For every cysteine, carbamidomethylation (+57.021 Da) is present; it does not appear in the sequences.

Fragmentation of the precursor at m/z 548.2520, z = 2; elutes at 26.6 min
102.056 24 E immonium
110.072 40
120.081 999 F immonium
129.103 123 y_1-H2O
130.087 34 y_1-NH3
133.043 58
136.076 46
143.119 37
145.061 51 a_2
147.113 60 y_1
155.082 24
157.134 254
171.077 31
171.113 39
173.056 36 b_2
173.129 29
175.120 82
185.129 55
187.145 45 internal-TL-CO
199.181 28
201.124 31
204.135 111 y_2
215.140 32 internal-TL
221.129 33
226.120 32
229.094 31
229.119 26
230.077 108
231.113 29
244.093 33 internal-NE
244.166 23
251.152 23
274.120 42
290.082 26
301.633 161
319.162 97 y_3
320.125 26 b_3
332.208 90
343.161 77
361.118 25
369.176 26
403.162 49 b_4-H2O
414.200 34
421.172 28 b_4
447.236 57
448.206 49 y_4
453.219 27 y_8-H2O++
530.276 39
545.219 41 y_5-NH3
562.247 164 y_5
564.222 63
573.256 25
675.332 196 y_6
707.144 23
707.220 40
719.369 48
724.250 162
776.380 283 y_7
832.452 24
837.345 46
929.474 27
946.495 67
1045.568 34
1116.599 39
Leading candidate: DGFTLNEDGK
Certainty: 99%
Formula: C46H70N12O19
Monoisotopic mass: 1094.4880 Da
Backbone bonds with an ion: 8 of 9
Measured neutral mass: 1094.489 Da

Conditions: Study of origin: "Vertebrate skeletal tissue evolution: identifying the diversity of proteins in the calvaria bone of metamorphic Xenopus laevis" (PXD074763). Derived from Xenopus laevis. Recorded for this sample: material: calvaria bone (frontoparietal); time: stage NF60 (metamorphic tadpole). Digestion: trypsin. Fragmentation by HCD; spectra measured on Q Exactive HF-X.